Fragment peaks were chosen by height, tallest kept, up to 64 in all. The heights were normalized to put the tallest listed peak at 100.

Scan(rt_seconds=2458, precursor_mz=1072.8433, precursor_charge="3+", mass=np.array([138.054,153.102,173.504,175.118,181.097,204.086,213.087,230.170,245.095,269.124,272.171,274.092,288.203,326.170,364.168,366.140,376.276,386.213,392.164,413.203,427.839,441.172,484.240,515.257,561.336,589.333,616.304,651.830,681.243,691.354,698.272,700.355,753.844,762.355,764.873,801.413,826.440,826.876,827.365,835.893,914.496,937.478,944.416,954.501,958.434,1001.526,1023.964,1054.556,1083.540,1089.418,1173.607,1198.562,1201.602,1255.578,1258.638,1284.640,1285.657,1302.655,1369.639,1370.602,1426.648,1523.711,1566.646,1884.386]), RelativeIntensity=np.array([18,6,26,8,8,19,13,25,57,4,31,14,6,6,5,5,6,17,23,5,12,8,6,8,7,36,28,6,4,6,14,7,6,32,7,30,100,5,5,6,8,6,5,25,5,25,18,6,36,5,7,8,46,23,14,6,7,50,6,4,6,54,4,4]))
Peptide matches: {"AC(+57.02)K(+229.16)PDLSAETPM(+15.99)FPGNGDEQPLTENPR": "90%", "AC(+57.02)K(+229.16)PDLSAETP(+15.99)MFPGNGDEQPLTENPR": "5%"}
Too few site-determining ions to place the modification firmly.
Molecular formula: C133[13C]4H215N36[15N]O48S2
Intensity explained: 79%
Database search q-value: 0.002
Protein match: Pro-opiomelanocortin (POMC, P01189)
Residues: 49-75
Species: Homo sapiens
Precursor neutral mass: 3215.508 Da
Fragment assignments for the first candidate: y7 826.44 | int PM(+15.99) 245.10 | y14 1523.71 | b10 1302.66 | b9 1201.60 | y9 1083.54 | b3 589.33 | y14++ 762.36 | y2 272.17 | b5 801.41 | y5 616.30 | b7 1001.53 | y8 954.50 | cleaved tag 230.17 | int PM(+15.99)F 392.16 | y11 1255.58 | y3 386.21 | int PD 213.09 | y10 1198.56 | b6 914.50 | int PGNGD 441.17 | y4 515.26 | y1 175.12 | a9 1173.61 | a3 561.34 | b12-H2O++ 764.87 | b11++ 700.36 | y12 1369.64 | y15++ 835.89 | b11-H2O++ 691.35 | int PDLSA 484.24 | b8-H2O 1054.56 | b10++ 651.83 | y8-NH3 937.48 | int PDL 326.17 | b10-H2O 1284.64 | y14-NH3++ 753.84 | y13 1426.65 | y15-H2O++ 826.88 | int PDLS 413.20 | int PGN 269.12

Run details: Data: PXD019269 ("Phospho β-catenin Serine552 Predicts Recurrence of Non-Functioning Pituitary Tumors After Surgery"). The analysed material came from Homo sapiens. The sample: material: pituitary tumour tissue; clinical group: non-functioning pituitary tumour; extract: TiO2 phosphopeptide enrichment; tmt channels: non-invasive/non-recurrent (126), invasive (127, 129), recurrent (130); fraction: bRPLC fraction 10. For digestion, trypsin was used. Spectra from LTQ Orbitrap, fragmentation method HCD.